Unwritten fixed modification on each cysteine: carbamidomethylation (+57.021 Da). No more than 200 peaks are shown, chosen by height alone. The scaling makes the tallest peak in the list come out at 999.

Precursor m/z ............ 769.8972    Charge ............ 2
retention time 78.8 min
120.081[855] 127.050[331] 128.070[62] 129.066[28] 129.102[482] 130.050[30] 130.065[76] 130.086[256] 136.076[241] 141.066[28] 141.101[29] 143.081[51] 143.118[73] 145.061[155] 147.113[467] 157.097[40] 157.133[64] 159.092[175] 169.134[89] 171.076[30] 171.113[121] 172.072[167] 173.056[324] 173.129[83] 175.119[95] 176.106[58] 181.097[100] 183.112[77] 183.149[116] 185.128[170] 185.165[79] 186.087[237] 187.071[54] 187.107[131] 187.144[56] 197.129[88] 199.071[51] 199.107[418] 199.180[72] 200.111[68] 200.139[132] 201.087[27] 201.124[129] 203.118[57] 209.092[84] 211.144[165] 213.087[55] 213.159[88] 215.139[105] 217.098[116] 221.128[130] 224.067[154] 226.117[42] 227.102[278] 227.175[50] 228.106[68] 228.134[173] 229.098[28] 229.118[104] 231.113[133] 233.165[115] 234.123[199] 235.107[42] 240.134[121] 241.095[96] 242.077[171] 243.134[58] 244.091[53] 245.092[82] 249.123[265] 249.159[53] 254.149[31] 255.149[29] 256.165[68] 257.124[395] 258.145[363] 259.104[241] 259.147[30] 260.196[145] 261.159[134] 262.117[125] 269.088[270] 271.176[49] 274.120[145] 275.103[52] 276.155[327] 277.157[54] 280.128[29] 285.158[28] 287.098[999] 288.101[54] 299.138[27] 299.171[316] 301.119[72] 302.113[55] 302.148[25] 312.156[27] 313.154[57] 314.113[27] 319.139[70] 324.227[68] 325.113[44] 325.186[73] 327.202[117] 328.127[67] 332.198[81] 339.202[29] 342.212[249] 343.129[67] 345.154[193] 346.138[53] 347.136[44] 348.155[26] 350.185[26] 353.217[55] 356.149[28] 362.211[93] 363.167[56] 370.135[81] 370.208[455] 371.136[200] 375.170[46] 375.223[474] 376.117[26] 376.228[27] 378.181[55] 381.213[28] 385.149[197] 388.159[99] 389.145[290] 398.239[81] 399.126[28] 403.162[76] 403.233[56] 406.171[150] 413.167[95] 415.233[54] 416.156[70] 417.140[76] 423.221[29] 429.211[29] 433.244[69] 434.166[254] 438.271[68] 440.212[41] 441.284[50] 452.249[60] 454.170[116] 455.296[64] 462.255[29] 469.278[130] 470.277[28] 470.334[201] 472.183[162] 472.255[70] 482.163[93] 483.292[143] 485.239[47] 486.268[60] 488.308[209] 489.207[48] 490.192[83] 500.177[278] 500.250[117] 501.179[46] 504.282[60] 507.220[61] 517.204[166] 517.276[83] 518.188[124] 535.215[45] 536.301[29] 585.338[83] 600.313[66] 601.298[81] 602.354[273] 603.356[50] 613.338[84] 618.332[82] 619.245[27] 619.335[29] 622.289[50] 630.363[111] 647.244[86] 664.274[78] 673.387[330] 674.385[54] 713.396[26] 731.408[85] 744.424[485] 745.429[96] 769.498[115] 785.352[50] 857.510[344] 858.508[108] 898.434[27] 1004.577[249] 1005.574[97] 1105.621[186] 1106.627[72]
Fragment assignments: y1 = 147.11 | y2 = 276.16 | y3 = 375.22 | y4 = 488.31 | y5 = 602.35 | y6 = 673.39 | y7 = 744.42 | y8 = 857.51 | y9 = 1004.58 | y10 = 1105.62 | b2 = 173.06 | b3 = 287.10 | b4 = 434.17 | b5 = 535.22 | y1-H2O = 129.10 | y1-NH3 = 130.09 | y2-H2O = 258.15 | y11-NH3++ = 618.33 | b3-H2O = 269.09 | b4-H2O = 416.16 | b4-NH3 = 417.14 | b5-H2O = 517.20 | b5-NH3 = 518.19 | b6-H2O = 664.27 | a2 = 145.06 | a3 = 259.10 | a4 = 406.17 | a5 = 507.22 | internal LAA = 256.17 | internal AAN = 257.12 | internal ANI = 299.17 | internal GNF = 319.14 | internal NIV = 327.20 | internal FLA = 332.20 | internal NFT-H2O = 345.15 | internal NFT = 363.17 | internal LAAN = 370.21 | internal ANIV = 398.24 | internal FLAA = 403.23 | internal TFLA = 433.24 | Imm-F = 120.08 | y2-H2O isotope = 259.15 | y2 isotope = 277.16 | b3 isotope = 288.10 | y3 isotope = 376.23 | y5 isotope = 603.36 | y6 isotope = 674.39 | y7 isotope = 745.43 | y8 isotope = 858.51 | y9 isotope = 1005.57 | y10 isotope = 1106.63
Proposed sequence: DGNFTFLAANIVEK (confident)
Modifications: none
Precursor error: +1.4 ppm
Explained intensity: 45%
Bonds covered: 12 of 13
Species: Treponema denticola
Residues the ladder does not order: D1-G2

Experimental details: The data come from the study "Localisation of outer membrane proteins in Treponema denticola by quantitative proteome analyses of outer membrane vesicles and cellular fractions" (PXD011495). The sample comes from Treponema denticola ATCC 35405. Sample details: strain: ATCC 35405. Peptides were generated by digestion with trypsin. Acquisition was done on Q Exactive.